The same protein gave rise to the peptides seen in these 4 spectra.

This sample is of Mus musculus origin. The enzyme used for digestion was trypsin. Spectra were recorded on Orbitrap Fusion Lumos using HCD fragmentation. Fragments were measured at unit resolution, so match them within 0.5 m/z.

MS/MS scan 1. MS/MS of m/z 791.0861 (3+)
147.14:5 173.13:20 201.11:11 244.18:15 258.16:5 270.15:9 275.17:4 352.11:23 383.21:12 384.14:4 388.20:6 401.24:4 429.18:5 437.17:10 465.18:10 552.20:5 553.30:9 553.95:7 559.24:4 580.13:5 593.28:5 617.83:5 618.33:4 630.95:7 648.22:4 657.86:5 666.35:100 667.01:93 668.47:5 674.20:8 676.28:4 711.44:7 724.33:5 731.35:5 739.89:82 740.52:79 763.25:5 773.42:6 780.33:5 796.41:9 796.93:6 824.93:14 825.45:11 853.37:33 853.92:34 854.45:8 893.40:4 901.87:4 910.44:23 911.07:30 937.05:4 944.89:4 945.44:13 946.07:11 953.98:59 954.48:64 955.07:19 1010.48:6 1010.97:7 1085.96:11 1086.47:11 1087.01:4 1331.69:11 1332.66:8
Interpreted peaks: y1 (147.14), a2 (173.13), b2 (201.11), y2-NH3 (258.16), y2 (275.17), b3 (352.11), y3 (388.20), a4 (437.17), b4 (465.18), b5 (552.20), y9 2+ (553.30), y10 2+ (617.83), b6-H2O (648.22), y11 2+ or b6 (666.35), y18 3+ (674.20), y6 (711.44), y12 2+ (739.89), b8-NH3 (763.25), b8 (780.33), y13 2+ (796.41), y14 2+ (824.93), y15 2+ (853.92), b9 (893.40), y16 2+ (910.44), y17 2+ (954.48), y18 2+ (1010.48), y19 2+ (1085.96), y11 (1331.69), y11 isotope (1332.66)
Sequence: SLC[Trioxidation]LSNGGIFPETHRPLLLQK (good, 90%)

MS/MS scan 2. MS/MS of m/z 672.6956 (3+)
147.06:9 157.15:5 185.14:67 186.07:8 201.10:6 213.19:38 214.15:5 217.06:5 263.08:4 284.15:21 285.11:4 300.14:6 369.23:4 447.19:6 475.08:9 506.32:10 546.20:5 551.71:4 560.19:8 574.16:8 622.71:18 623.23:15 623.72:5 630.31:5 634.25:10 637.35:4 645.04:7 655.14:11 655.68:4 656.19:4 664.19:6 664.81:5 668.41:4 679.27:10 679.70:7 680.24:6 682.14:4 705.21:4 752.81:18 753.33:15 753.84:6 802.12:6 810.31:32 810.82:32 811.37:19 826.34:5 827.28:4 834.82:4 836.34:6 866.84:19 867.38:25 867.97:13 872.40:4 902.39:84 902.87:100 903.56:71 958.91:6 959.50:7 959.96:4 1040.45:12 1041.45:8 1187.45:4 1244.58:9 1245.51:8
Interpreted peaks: a2 (185.14), b2 (213.19), b3 (284.15), a4 (369.23), y4 (506.32), y11 2+ (622.71), y5 or b12 2+ (634.25), y12 2+ (679.27), y13 2+ (752.81), y14 2+ (810.82), y7 (836.34), y15 2+ (867.38), y16 2+ (902.87), y17 2+ (958.91), y9 (1040.45), y9 isotope (1041.45), y10 (1187.45), y11 (1244.58), y11 isotope (1245.51)
Sequence: VIALDFLGFGFSDKPRPH (firm, 99%)

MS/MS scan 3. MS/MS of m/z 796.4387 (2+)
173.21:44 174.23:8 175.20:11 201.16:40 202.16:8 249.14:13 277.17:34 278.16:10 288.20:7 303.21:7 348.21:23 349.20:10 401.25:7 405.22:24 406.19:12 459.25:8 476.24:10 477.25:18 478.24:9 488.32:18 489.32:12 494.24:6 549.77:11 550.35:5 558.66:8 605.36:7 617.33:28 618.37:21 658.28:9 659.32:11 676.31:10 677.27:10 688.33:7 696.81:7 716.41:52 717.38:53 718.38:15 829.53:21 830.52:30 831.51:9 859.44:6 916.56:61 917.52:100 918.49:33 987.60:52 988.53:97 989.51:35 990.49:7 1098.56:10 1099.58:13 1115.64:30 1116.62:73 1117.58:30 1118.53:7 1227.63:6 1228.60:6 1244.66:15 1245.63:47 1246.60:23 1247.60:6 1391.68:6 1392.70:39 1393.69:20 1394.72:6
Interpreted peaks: a2 (173.21), y1 (175.20), b2 (201.16), y2 (288.20), b3 (348.21), y3 (401.25), b4-H2O (459.25), b4 (477.25), y4 (488.32), y9 2+ (494.24), b5 (605.36), y5 (617.33), b6-H2O (658.28), b6-NH3 (659.32), b6 (676.31), y6 (716.41), y7 (829.53), b8-NH3 (859.44), y8 (916.56), y9 (987.60), y10-NH3 (1098.56), y10 (1115.64), y11-NH3 (1227.63), y11-NH3 isotope (1228.60), y11 (1244.66), y12 (1391.68)
Sequence: SIFEQASIVESLLR (firm, 99%)

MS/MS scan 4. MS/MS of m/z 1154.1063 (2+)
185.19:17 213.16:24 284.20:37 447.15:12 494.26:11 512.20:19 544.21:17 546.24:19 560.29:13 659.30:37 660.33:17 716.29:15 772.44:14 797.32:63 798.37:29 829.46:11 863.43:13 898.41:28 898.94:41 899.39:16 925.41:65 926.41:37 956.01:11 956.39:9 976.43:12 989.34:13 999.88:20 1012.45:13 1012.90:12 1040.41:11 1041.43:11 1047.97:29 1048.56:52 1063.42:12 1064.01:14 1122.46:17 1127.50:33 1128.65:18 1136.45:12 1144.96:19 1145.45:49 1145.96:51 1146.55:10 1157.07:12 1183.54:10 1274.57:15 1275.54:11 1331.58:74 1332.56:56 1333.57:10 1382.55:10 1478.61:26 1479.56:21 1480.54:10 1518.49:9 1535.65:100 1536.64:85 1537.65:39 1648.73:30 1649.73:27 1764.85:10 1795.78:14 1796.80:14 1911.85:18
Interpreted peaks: a2 (185.19), b2 (213.16), b3 (284.20), y3 (447.15), b5-H2O (494.26), b5 (512.20), y4 (544.21), b6 (659.30), b6 isotope (660.33), b7 (772.44), y6 (797.32), y6 isotope (798.37), b8 (829.46), y15 2+ (898.94), y7 (925.41), y7 isotope (926.41), y16 2+ (956.01), b9 (976.43), y17 2+ (1012.45), y8 (1040.41), y18 2+ (1047.97), y9 (1127.50), y9 isotope (1128.65), precursor-H2O 2+ (1145.45), precursor-NH3 2+ (1145.96), y10 (1274.57), y10 isotope (1275.54), y11 (1331.58), y11 isotope (1332.56), b13 (1382.55), y12 (1478.61), y12 isotope (1479.56), y13 (1535.65), y13 isotope (1536.64), y14 (1648.73), y14 isotope (1649.73), y15 (1795.78), y15 isotope (1796.80)
Sequence: VIALDFLGFGFSDKPRPHQY (good, 90%)

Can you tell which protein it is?
Mesoderm-specific transcript protein (Mest, Q07646).

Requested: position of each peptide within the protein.
VIALDFLGFGFSDKPRPH (99-116), VIALDFLGFGFSDKPRPHQY (99-118), SIFEQASIVESLLR (119-132), SLCLSNGGIFPETHRPLLLQK (172-192).

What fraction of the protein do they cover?
55 of the 335 residues, or 16%.